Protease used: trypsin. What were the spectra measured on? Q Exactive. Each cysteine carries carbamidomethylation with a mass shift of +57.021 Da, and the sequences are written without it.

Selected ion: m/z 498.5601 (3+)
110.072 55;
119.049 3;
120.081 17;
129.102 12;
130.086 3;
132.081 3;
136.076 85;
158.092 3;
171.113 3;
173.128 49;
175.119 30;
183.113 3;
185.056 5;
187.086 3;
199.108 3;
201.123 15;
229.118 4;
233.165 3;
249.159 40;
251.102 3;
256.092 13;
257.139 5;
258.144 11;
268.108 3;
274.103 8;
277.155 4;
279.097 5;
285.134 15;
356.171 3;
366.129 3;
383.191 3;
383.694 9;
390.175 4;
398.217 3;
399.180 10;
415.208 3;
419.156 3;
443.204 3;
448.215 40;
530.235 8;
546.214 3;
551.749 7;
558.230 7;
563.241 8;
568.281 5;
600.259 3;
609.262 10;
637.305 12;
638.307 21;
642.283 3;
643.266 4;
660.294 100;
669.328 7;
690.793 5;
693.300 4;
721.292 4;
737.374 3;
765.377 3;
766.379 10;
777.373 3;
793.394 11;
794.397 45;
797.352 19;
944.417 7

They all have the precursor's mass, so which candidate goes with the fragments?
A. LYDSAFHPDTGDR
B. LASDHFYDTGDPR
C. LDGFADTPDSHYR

Selected: A, LYDSAFHPDTGDR. Ion types: b and y; matched: 11 for A, 3 for B and 3 for C.

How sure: 0.99
Interpreted peaks: [(110.072, "immonium H"), (120.081, "immonium F"), (136.076, "immonium Y"), (158.092, "y1-NH3"), (175.119, "y1"), (249.159, "a2"), (251.102, "internal YD-CO"), (256.092, "internal DSA-H2O"), (257.139, "internal FH-CO"), (274.103, "internal DSA"), (277.155, "b2"), (279.097, "internal YD"), (285.134, "internal FH"), (356.171, "internal AFH"), (366.129, "internal YDS"), (390.175, "y7-H2O++"), (399.180, "y7++"), (443.204, "internal SAFH"), (448.215, "y4"), (546.214, "y5-NH3"), (551.749, "y10++"), (563.241, "y5"), (600.259, "y11-H2O++"), (609.262, "y11++"), (642.283, "y6-H2O"), (643.266, "y6-NH3"), (660.294, "y6"), (690.793, "y12++"), (797.352, "y7"), (944.417, "y8")]